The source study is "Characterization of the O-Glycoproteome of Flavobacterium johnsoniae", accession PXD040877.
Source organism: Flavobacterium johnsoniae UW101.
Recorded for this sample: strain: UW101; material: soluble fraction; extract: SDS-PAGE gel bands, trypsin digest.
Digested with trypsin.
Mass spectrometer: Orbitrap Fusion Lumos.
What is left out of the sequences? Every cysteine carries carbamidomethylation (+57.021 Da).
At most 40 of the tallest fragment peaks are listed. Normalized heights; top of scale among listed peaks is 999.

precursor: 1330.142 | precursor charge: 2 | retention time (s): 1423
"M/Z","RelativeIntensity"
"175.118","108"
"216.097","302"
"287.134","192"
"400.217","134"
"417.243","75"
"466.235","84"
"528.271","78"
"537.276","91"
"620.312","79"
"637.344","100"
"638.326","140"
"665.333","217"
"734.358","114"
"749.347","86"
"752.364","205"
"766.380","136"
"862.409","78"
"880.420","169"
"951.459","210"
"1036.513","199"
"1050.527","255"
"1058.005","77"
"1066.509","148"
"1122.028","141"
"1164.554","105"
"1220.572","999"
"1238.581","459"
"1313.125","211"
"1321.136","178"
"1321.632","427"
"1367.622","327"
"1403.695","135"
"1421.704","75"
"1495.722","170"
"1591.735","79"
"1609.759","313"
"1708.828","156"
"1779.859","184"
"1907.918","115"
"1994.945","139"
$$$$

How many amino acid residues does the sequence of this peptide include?
23 amino acid residues.

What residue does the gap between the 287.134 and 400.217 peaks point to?
Spacing 113.083 -> leucine or isoleucine (L/I), residue mass 113.084.

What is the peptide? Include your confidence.
NTALQHSQAVNKEW[Oxidation]GNVQTAYQR, probability 90%

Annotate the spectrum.
m/z 175.118: y1
m/z 216.097: b2
m/z 287.134: b3
m/z 400.217: b4
m/z 466.235: y3
m/z 528.271: b5
m/z 537.276: y4
m/z 620.312: y5-H2O
m/z 638.326: y5
m/z 665.333: b6
m/z 734.358: b7-H2O
m/z 749.347: y6-NH3
m/z 752.364: b7
m/z 766.380: y6
m/z 862.409: b8-H2O
m/z 880.420: b8
m/z 951.459: b9
m/z 1036.513: y9
m/z 1050.527: b10
m/z 1058.005: y18-NH3++
m/z 1066.509: y18++
m/z 1122.028: y19-NH3++
m/z 1164.554: b11
m/z 1220.572: y10-H2O
m/z 1238.581: y10
m/z 1321.136: precursor-H2O++
m/z 1321.632: precursor-NH3++
m/z 1367.622: y11
m/z 1403.695: b13-H2O
m/z 1421.704: b13
m/z 1495.722: y12
m/z 1591.735: y13-H2O
m/z 1609.759: y13
m/z 1708.828: y14
m/z 1779.859: y15
m/z 1907.918: y16
m/z 1994.945: y17

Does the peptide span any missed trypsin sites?
The missed-cleavage count is 1, with no cut after K12.

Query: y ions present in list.
y1, y3, y4, y5, y6, y9, y10, y11, y12, y13, y14, y15, y16, y17 and y18.

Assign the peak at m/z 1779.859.
Ion: y15. m/z: 1779.859. Corresponds to the last 15 residues (AVNKEWGNVQTAYQR), charge 1+.

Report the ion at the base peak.
The peak at m/z 1220.572 comes from y10-H2O, that is, the last 10 residues (WGNVQTAYQR), charge 1+ after loss of water.